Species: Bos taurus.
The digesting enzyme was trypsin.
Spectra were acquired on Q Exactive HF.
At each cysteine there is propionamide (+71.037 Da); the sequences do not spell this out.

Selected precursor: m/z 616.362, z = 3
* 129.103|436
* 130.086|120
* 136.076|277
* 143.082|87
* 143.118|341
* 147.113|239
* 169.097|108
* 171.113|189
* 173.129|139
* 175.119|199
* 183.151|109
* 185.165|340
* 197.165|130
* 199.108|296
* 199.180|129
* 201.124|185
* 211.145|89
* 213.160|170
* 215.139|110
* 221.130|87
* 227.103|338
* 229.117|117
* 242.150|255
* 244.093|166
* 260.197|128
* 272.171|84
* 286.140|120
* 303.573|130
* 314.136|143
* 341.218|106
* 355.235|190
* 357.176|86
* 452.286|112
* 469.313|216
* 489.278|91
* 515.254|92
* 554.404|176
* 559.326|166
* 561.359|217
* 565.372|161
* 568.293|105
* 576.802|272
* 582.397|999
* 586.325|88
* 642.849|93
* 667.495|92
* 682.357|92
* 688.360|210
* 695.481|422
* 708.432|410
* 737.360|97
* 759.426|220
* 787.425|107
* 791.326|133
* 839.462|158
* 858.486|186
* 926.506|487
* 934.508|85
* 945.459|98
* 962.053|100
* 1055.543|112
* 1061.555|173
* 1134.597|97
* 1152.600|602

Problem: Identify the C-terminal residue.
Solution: Residue: lysine (K).

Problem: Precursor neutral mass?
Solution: Result 1846.064 Da; calc: (m/z − 1.00728) × 3.

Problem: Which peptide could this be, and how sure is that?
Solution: KVLQIIPESMFTSLLK (confidence 99%)

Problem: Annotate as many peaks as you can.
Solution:
- b(5), 582.40
- y(10), 1152.60
- y(8), 926.51
- y(1)-H2O, 129.10
- b(6), 695.48
- y(6), 708.43
- VL-CO internal, 185.17
- PE internal, 227.10
- PE-CO internal, 199.11
- y(10)^2, 576.80
- LQ internal, 242.15
- y(1), 147.11
- y(5), 561.36
- b(4), 469.31
- LQI internal, 355.24
- SL internal, 201.12
- a(5), 554.40
- VL internal, 213.16
- b(5)-NH3, 565.37
- y(7), 839.46
- PES internal, 314.14
- SL-CO internal, 173.13
- y(2), 260.20
- y(1)-NH3, 130.09
- y(9), 1055.54
- b(4)-NH3, 452.29
- VLQ internal, 341.22
- y(10)-NH3^2, 568.29
- y(10)-H2O, 1134.60
- b(2)-NH3, 211.15

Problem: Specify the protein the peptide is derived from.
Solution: WASH complex subunit 5 (WASHC5, A0A3Q1MD22), residues 625 to 640.

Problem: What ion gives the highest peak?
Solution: m/z 582.397 corresponds to b(5), i.e. the first 5 residues (KVLQI), charge 1+.

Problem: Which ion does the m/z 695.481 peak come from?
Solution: The annotation at m/z 695.481 is b(6), which stands for the first 6 residues (KVLQII), charge 1+.

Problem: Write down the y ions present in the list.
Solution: y1, y2, y5, y6, y7, y8, y9 and y10.